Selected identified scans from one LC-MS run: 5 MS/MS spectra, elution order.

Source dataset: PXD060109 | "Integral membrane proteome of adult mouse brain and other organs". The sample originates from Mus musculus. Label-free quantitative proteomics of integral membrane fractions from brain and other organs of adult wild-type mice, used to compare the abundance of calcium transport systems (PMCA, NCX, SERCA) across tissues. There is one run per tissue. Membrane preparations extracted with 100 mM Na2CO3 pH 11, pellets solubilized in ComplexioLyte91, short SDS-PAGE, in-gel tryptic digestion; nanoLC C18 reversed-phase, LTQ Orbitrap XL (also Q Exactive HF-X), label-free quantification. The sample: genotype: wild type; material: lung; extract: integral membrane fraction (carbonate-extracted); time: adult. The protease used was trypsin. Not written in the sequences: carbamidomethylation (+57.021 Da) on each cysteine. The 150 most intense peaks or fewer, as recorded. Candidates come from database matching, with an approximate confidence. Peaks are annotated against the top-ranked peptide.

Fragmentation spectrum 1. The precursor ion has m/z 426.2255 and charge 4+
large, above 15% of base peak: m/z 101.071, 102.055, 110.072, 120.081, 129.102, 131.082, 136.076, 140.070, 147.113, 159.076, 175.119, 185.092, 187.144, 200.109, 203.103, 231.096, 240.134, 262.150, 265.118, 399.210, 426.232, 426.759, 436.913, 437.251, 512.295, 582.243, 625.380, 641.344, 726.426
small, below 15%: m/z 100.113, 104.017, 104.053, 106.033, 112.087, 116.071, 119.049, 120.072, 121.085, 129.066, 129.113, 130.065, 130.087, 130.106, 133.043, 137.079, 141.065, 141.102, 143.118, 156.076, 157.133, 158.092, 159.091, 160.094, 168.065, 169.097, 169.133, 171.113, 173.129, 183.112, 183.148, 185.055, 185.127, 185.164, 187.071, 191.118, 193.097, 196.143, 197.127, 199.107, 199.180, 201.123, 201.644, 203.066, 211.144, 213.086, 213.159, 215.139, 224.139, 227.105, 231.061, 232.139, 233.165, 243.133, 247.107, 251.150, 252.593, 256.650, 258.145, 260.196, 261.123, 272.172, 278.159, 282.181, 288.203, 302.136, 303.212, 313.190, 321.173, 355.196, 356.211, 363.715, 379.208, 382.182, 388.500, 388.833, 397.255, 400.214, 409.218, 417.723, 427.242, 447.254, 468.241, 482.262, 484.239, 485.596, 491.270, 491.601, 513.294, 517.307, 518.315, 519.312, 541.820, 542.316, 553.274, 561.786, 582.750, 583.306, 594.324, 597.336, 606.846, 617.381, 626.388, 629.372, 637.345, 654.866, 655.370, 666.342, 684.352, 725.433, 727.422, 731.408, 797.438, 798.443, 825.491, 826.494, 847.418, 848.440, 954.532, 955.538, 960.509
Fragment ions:
  175.119 y1
  262.150 y2
  399.210 y3
  200.109 y3²⁺
  512.295 y4
  256.650 y4²⁺
  625.380 y5
  313.190 y5²⁺
  726.426 y6
  363.715 y6²⁺
  825.491 y7
  954.532 y8
  541.820 y9²⁺
  654.866 y11²⁺
  436.913 y11³⁺
  491.270 y12³⁺
  231.096 b2
  158.092 y1-NH3
  382.182 y3-NH3
  597.336 y10-H2O²⁺
  213.086 b2-H2O
  203.103 a2
  355.196 internal PEK
  484.239 internal PEKE
  583.306 internal PEKEV
  684.352 internal PEKEVT
  102.055 imm. E
  110.072 imm. H
  112.087 imm. R-NH3
  129.113 imm. R
  136.076 imm. Y
  137.079 imm. Y+i
  400.214 y3+i
  491.601 y12³⁺+i
  513.294 y4+i
  626.388 y5+i
  655.370 y11²⁺+i
  826.494 y7+i
  955.538 y8+i
Sequences that fit:
* TEYPEKEVTLIHSR (prob. 0.99)
Mods: none | Error: -0.3 ppm | Protein: Ferroptosis suppressor protein 1 (Aifm2, Q8BUE4) | Location: 163-176 | Taxon: Mus musculus | Measured neutral mass: 1700.873 Da

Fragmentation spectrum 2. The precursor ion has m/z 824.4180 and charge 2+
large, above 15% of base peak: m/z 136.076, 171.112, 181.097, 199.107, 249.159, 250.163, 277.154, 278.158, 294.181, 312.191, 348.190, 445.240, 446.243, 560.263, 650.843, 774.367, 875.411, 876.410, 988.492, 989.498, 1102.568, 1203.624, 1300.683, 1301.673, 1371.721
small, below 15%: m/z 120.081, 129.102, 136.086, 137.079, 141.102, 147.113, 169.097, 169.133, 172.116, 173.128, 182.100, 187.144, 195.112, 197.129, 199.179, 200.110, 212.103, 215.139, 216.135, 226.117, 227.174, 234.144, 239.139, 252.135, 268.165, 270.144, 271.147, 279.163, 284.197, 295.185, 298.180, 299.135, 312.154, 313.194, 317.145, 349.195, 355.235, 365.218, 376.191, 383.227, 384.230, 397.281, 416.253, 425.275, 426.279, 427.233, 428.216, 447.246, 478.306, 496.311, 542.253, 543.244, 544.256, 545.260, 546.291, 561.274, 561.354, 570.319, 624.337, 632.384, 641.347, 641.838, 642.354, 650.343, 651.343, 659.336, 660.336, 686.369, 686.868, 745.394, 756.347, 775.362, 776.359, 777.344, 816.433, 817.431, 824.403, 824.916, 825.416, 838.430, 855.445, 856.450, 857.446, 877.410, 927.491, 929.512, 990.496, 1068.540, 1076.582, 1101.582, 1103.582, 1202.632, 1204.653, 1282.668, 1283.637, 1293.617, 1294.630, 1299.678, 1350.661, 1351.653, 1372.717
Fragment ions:
  376.191 y4
  745.394 y7
  816.433 y8
  929.512 y9
  1076.582 y10
  1293.617 y12
  1350.661 y13
  199.107 b2
  298.180 b3
  181.097 b2-H2O
  171.112 a2
  120.081 imm. F
  172.116 a2+i
  182.100 b2-H2O+i
  200.110 b2+i
  817.431 y8+i
  1294.630 y12+i
  1351.653 y13+i
Sequences that fit:
* TPVGGCFLAQLQSGGR (prob. 0.90)
Mods: only the fixed ones | Error: +1.0 ppm | Protein: Integrin alpha-IIb (Itga2b, Q9QUM0) | Location: 156-171 | Taxon: Mus musculus | Measured neutral mass: 1646.821 Da
Looks chimeric with: YLAPTILTDVDPNSK, 2+, precursor 823.93. Ions: y1 147.113, y2 234.144, b2 277.154, b3 348.190, y4 445.240, b5 546.291, y5 560.263, y6 659.336, y7 774.367, y8 875.411, y9 988.492, y10 1101.582, b11 1202.632, b12 1299.678

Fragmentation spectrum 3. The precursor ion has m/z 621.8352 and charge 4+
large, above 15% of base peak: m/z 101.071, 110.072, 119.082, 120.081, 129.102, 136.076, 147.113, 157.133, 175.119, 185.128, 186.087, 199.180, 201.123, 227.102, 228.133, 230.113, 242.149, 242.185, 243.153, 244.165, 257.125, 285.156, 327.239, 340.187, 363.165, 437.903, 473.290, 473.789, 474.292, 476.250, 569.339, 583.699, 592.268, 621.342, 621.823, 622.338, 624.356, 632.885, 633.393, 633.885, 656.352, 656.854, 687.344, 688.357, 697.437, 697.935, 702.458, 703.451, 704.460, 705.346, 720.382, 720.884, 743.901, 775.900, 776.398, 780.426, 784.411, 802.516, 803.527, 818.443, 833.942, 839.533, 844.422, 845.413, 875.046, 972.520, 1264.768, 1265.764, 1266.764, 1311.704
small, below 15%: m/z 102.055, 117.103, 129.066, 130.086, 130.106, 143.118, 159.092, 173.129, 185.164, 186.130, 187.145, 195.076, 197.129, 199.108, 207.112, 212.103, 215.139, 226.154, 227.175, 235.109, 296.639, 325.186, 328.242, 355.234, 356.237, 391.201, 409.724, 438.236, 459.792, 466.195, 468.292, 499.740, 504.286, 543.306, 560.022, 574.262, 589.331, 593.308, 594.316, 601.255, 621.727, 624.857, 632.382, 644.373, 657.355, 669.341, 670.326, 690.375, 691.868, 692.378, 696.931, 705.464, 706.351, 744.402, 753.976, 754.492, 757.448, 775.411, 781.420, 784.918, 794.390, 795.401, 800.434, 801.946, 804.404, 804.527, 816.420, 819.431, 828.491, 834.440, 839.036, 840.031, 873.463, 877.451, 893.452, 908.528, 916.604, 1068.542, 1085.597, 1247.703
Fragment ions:
  147.113 y1
  244.165 y2
  391.201 y3
  504.286 y4
  844.422 y7
  972.520 y8
  1085.597 y9
  543.306 y9²⁺
  1311.704 y11
  656.352 y11²⁺
  437.903 y11³⁺
  691.868 y12²⁺
  720.382 y13²⁺
  784.411 y14²⁺
  833.942 y15²⁺
  230.113 b2
  592.268 b5
  705.346 b6
  818.443 b7
  129.102 y1-H2O
  130.086 y1-NH3
  226.154 y2-H2O
  780.426 y7-CH4SO
  1247.703 y11-CH4SO
  624.356 y11-CH4SO²⁺
  775.411 y14-H2O²⁺
  775.900 y14-NH3²⁺
  801.946 y15-CH4SO²⁺
  212.103 b2-H2O
  574.262 b5-H2O
  687.344 b6-H2O
  800.434 b7-H2O
  257.125 internal QGA
  285.156 internal VQG
  340.187 internal PEL
  355.234 internal QLI
  363.165 internal QSF
  476.250 internal SFQL
  101.071 imm. Q
  102.055 imm. E
  120.081 imm. F
  130.106 y1-H2O+i
  438.236 y11³⁺+i
  624.857 y11-CH4SO²⁺+i
  656.854 y11²⁺+i
  657.355 y11²⁺+2i
  706.351 b6+i
  720.884 y13²⁺+i
  776.398 y14-NH3²⁺+i
  784.918 y14²⁺+i
  834.440 y15²⁺+i
Sequences that fit:
* TQSFQLIVQGAPELKPNEIM[+15.9949]PK (prob. 0.99)
Mods: oxidation on M20 | Error: +0.9 ppm | Protein: Basal cell adhesion molecule (Bcam, Q9R069) | Location: 431-452 | Taxon: Mus musculus | Measured neutral mass: 2483.312 Da

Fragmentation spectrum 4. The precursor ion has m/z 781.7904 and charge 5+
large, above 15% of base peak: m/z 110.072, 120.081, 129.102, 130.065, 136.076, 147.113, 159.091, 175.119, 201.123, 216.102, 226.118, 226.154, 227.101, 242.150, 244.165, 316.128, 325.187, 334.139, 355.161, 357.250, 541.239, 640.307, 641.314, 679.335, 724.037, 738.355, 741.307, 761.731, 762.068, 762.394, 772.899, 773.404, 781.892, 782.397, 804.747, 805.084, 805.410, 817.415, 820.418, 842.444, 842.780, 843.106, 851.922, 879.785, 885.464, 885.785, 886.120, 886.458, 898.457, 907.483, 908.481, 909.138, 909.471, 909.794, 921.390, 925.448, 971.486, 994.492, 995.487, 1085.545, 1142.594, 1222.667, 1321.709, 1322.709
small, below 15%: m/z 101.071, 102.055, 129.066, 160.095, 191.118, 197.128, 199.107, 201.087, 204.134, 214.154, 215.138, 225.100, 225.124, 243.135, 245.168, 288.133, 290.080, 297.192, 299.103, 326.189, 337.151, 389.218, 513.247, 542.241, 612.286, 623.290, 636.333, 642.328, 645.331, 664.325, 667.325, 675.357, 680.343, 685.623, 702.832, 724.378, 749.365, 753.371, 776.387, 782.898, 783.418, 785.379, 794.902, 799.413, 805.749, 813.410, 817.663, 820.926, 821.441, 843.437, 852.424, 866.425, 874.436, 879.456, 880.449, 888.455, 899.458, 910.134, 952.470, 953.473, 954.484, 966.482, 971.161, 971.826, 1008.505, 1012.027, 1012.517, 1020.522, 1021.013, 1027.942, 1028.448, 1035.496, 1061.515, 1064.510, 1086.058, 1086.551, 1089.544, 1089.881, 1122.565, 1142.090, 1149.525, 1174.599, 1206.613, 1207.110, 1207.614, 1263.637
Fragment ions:
  147.113 y1
  244.165 y2
  357.250 y3
  297.192 y5²⁺
  907.483 y8
  645.331 y12²⁺
  820.418 y16²⁺
  898.457 y17²⁺
  1012.027 y19²⁺
  1085.545 y20²⁺
  724.037 y20³⁺
  1142.090 y21²⁺
  761.731 y21³⁺
  804.747 y22³⁺
  842.444 y23³⁺
  885.464 y24³⁺
  909.138 y25³⁺
  316.128 b2
  541.239 b4
  640.307 b5
  971.161 b25³⁺
  129.102 y1-H2O
  226.154 y2-H2O
  623.290 b5-NH3
  288.133 a2
  513.247 a4
  325.187 internal PQV
  337.151 internal EPQ-H2O
  355.161 internal EPQ
  664.325 internal PCGHVL
  679.335 internal PQVPEQ
  101.071 imm. Q
  102.055 imm. E
  110.072 imm. H
  159.091 imm. W
  160.095 imm. W+i
  245.168 y2+i
  326.189 internal PQV+i
  542.241 b4+i
  641.314 b5+i
  680.343 internal PQVPEQ+i
  724.378 y20³⁺+i
  762.068 y21³⁺+i
  805.084 y22³⁺+i
  820.926 y16²⁺+i
  842.780 y23³⁺+i
  908.481 y8+i
  909.471 y25³⁺+i
  1142.594 y21²⁺+i
Sequences that fit:
* WEPQVPEQWAELELM[+15.9949]VQRPGPVSAHSPCGHVLPK (prob. 0.99)
Mods: oxidation on M15 | Error: -0.8 ppm | Protein: Laminin subunit beta-2 (Lamb2, Q61292) | Location: 630-663 | Taxon: Mus musculus | Measured neutral mass: 3903.916 Da

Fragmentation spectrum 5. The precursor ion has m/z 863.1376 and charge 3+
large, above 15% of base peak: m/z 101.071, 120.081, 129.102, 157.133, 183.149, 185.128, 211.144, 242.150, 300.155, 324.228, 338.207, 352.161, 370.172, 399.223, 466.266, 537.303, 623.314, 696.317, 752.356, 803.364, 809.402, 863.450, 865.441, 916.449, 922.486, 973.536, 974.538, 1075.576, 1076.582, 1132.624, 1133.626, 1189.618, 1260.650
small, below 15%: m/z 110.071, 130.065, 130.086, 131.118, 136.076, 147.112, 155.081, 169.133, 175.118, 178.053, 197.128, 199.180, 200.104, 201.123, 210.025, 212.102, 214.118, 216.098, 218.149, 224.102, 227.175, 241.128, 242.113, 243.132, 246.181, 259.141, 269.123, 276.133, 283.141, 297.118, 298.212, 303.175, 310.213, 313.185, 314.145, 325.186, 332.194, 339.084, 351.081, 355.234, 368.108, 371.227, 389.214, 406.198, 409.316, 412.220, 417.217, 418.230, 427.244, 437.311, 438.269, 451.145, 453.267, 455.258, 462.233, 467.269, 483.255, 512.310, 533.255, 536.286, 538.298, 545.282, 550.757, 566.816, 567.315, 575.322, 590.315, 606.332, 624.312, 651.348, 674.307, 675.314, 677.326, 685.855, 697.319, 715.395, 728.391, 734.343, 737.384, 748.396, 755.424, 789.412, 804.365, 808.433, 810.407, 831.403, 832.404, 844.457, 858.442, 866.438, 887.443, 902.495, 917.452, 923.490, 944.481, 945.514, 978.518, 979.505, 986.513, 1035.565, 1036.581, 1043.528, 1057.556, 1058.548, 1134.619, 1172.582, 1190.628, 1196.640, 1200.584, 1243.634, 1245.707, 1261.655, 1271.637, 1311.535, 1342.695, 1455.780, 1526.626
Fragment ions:
  147.112 y1
  246.181 y2
  418.230 y4
  533.255 y5
  696.317 y6
  809.402 y7
  922.486 y8
  1035.565 y9
  1132.624 y10
  566.816 y10²⁺
  1245.707 y11
  185.128 b2
  300.155 b3
  399.223 b4
  512.310 b5
  755.424 b7
  902.495 b8
  973.536 b9
  1342.695 b13
  1455.780 b14
  728.391 b14²⁺
  129.102 y1-H2O
  130.086 y1-NH3
  1196.640 b12-H2O
  157.133 a2
  371.227 a4
  224.102 internal PGS-H2O
  242.113 internal PGS
  324.228 internal LPI
  370.172 internal PGSQ
  437.311 internal LPIL
  451.145 internal YDGD
  462.233 internal KDFA
  483.255 internal PGSQL
  101.071 imm. Q
  120.081 imm. F
  136.076 imm. Y
  567.315 y10²⁺+i
  697.319 y6+i
  810.407 y7+i
  923.490 y8+i
  974.538 b9+i
  1133.626 y10+i
  1134.619 y10+2i
Sequences that fit:
* ALDVLKDFAPGSQLPILLYDGDVK (prob. 0.99)
Mods: none | Error: -1.4 ppm | Protein: Chloride intracellular channel protein 3 (Clic3, Q9D7P7) | Location: 50-73 | Taxon: Mus musculus | Measured neutral mass: 2586.391 Da